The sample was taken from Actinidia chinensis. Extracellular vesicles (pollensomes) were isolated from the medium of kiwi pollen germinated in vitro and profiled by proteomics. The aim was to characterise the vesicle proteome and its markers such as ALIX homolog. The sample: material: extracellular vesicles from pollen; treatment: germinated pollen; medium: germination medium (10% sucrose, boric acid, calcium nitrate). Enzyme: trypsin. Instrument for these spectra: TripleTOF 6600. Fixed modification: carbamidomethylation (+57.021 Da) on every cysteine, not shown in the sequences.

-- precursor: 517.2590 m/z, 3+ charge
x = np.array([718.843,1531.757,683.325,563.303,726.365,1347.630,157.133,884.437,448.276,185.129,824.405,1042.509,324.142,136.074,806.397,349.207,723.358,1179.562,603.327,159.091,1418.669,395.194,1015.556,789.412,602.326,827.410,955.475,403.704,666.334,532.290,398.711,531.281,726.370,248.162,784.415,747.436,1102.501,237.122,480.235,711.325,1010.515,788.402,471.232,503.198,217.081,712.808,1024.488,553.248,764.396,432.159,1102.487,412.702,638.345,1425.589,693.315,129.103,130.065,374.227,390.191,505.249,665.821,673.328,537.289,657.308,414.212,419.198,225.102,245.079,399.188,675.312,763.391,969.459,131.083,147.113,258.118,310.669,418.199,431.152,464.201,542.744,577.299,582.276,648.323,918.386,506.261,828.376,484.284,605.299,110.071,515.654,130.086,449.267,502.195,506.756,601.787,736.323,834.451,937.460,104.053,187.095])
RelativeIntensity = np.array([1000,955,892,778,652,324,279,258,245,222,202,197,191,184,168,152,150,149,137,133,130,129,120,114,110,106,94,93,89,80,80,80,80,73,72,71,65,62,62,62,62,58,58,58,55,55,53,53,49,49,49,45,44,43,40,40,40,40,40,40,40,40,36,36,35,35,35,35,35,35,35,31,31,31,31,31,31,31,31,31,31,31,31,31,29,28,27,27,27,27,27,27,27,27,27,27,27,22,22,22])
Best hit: LAWHSAGTYDVTTK
ID confidence: high, 99%
Precursor error: -1.3 ppm; Explained intensity: 63%; Bonds covered: 13 of 13; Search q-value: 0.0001; Observed mass: 1548.755 Da; Order not fixed by the main ion series: none
Labelled peaks: [(110.07, "imm. H"), (129.10, "y1-18"), (130.09, "y1-17"), (136.07, "imm. Y"), (147.11, "y1"), (157.13, "a2"), (159.09, "imm. W"), (185.13, "b2"), (248.16, "y2"), (349.21, "y3"), (403.70, "b8-18^2+"), (412.70, "b8^2+"), (414.21, "y7^2+"), (448.28, "y4"), (542.74, "b10-18^2+"), (563.30, "y5"), (638.35, "a6"), (648.32, "b6-18"), (666.33, "b6"), (683.33, "y12^2+"), (718.84, "y13^2+"), (723.36, "b7"), (726.37, "y6"), (806.40, "b8-18"), (824.41, "b8"), (827.41, "y7"), (884.44, "y8"), (937.46, "y9-18"), (955.48, "y9"), (969.46, "b9-18"), (1024.49, "y10-18"), (1042.51, "y10"), (1102.50, "b10"), (1179.56, "y11"), (1347.63, "y12-18"), (1418.67, "y13-18")]